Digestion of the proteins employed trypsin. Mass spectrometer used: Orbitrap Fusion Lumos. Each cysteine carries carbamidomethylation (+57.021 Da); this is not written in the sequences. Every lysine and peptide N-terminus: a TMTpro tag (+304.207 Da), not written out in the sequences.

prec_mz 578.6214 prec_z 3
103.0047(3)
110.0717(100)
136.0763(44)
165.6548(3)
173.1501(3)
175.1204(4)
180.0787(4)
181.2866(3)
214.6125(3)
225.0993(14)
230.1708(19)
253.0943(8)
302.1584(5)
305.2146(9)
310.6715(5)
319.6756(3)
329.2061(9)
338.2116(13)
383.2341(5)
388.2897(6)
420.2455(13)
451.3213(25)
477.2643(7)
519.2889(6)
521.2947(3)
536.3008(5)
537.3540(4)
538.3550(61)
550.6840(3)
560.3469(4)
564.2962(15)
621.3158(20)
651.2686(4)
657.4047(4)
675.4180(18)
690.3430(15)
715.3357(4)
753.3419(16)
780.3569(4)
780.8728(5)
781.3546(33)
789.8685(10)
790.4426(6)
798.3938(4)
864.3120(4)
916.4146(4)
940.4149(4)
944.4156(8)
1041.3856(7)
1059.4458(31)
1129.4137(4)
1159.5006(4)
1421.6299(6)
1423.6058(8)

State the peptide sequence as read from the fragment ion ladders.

The precursor is at m/z 578.6214, its charge is 3+, and its neutral mass is 1732.842 Da.

y ions in order from the C-terminus, measured from water plus a proton (19.018):
y1 451.3213: +432.3035 = K(+304.21)
y2 538.3550: +87.0337 = S
y3 675.4180: +137.0630 = H
y4 790.4426: +115.0246 = D
Subtracting the last y ion from MH+: 943.41 = an unassigned stretch

b fragments, read from the N-terminus, starting with one proton (1.007):
b1 420.2455: +419.2382 = D with the terminal +304.21
b2 477.2643: +57.0188 = G
b3 564.2962: +87.0319 = S
b4 621.3158: +57.0196 = G
b5 781.3546: +160.0388 = C(+57.02)
b6 944.4156: +163.0610 = Y
b7 1059.4458: +115.0302 = D
From the last b ion up to MH+ less water: 656.39 = an unassigned stretch

The peptide in the match is DGSGCYDHSK, at 1732.834 Da by calculation.

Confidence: very high
Peak identities:
110.0717 H immonium
136.0763 Y immonium
225.0993 int(HS)
253.0943 int(DH)
305.2146 intact tag
329.2061 y3-H2O++
338.2116 y3++
420.2455 b1
451.3213 y1
477.2643 b2
536.3008 a3
538.3550 y2
564.2962 b3
621.3158 b4
657.4047 y3-H2O
675.4180 y3
781.3546 b5
790.4426 y4
916.4146 a6
944.4156 b6
1059.4458 b7